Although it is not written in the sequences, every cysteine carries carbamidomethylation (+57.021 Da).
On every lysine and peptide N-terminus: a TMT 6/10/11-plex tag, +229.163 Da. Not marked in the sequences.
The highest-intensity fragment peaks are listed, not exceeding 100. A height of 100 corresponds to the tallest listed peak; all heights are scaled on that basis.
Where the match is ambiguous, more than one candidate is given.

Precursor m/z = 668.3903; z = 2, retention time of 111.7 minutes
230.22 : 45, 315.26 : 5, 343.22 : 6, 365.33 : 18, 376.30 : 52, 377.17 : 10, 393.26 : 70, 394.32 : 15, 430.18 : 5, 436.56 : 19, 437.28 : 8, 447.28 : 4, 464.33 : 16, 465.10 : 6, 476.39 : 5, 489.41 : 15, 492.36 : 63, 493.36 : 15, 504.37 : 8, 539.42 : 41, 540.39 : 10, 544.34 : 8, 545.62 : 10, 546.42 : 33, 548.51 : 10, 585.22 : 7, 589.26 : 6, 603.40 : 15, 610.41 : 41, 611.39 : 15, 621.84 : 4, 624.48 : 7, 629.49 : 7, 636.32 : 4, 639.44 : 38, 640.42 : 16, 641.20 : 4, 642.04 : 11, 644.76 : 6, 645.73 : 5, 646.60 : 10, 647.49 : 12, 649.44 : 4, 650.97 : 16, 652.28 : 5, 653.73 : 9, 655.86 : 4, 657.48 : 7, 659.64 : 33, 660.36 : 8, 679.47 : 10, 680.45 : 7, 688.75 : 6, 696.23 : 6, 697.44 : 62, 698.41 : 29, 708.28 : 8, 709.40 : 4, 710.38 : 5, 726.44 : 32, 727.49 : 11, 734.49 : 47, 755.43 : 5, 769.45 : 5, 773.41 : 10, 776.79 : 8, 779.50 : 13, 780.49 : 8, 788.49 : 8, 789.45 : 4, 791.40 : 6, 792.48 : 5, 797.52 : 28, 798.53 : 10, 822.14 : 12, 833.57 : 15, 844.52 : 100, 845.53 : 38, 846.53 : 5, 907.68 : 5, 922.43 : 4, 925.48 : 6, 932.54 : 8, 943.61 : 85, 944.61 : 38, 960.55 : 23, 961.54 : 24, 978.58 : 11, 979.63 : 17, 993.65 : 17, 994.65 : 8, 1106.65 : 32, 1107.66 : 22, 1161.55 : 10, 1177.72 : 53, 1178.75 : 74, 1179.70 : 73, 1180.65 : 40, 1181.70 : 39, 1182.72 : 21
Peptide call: YVFSAYK (0.99)
Formula: C60[13C]8H100N10[15N]2O15 | Mass error: +1.5 ppm | Backbone bonds with an ion: 6 of 6 | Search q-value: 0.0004 | Organism: Homo sapiens | Measured neutral mass: 1334.766 Da
Peak identities:
365.33  a1
376.30  y1
377.17  y1+i
393.26  b1
394.32  b1+i
464.33  a2
492.36  b2
493.36  b2+i
539.42  y2
540.39  y2+i
610.41  y3
639.44  b3
640.42  b3+i
659.64  parent-18^2
679.47  y4-18
697.44  y4
698.41  y4+i
726.44  b4
727.49  b4+i
769.45  a5
779.50  b5-18
780.49  b5-18+i
797.52  b5
798.53  b5+i
844.52  y5
845.53  y5+i
925.48  y6-18
932.54  a6
943.61  y6
944.61  y6+i
960.55  b6

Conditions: In terms of species, the sample is from Homo sapiens. Protein cleavage by trypsin. Mass spectrometer Orbitrap Fusion, fragmentation CID. Fragment tolerance: 0.5 m/z.